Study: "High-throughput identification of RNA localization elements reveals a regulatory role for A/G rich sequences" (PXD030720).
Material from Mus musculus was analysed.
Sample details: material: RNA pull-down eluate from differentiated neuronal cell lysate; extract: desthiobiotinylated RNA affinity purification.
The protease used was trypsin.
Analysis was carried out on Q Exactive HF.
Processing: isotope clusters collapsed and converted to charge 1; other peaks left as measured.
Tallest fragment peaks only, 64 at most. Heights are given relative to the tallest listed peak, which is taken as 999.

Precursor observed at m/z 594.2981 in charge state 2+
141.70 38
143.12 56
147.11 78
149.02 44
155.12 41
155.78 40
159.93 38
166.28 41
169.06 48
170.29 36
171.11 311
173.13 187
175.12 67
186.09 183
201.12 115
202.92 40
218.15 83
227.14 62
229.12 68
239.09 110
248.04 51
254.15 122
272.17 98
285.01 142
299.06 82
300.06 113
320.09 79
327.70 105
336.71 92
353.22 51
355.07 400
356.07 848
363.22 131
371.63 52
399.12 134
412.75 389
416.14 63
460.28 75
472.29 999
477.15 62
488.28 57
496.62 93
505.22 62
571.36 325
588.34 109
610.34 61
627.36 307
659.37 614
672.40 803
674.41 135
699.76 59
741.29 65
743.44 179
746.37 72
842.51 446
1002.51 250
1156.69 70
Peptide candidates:
- ANDDIAQEIAK 99%
Modified residues: none
Matched intensity: 18%
Cleavages seen: 7 of 10
Protein match: Protein O-glucosyltransferase 1 (Poglut1, Q8BYB9)
Order taken from the database: A1-N2, E8-I9
Peaks accounted for:
147.11,y1
169.06,b2-NH3
186.09,b2
201.12,y2-NH3
218.15,y2
399.12,b4-NH3
416.14,b4
460.28,y4
588.34,y5
659.37,y6
1002.51,y9